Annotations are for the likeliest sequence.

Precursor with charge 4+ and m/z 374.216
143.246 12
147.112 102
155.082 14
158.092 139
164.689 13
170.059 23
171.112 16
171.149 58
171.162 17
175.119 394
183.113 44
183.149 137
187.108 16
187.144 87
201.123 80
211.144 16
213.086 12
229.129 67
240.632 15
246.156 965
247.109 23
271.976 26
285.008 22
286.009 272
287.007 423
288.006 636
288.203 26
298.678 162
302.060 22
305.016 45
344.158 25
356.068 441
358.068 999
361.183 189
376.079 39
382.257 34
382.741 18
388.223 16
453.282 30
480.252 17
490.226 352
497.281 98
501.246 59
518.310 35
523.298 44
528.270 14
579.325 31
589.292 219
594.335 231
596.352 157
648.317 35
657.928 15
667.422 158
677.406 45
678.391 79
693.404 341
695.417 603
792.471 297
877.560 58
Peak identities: 175.119 y1 | 246.156 y2 | 361.183 y3 | 490.226 y4 | 589.292 y5 | 382.257 b3 | 497.281 b4 | 596.352 b5 | 298.678 b5++ | 695.417 b6 | 792.471 b7 | 453.282 b8++ | 158.092 y1-NH3 | 229.129 y2-NH3 | 344.158 y3-NH3 | 480.252 b4-NH3 | 240.632 b4-NH3++ | 579.325 b5-NH3 | 677.406 b6-H2O | 678.391 b6-NH3 | 388.223 b7-NH3++ | 667.422 a6 | 183.149 internal-PI-CO | 211.144 internal-PI | 213.086 internal-PN[+0.9840]
Suggested sequence: KRPN[+0.9840]VVPIVEDAR [75%]; KR[+0.9840]PNVVPIVEDAR [15%]
Organism: Caenorhabditis elegans

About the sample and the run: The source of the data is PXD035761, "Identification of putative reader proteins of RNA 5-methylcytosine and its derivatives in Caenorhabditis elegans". This one is from Caenorhabditis elegans. Sample details: material: whole worm lysate, RNA bait pulldown; time: gravid adult; medium: NGM plates with E. coli HB101. Digestion protease: trypsin. Instrument: Q Exactive. Fragment peaks have been charge-reduced to 1+ wherever their charge could be determined.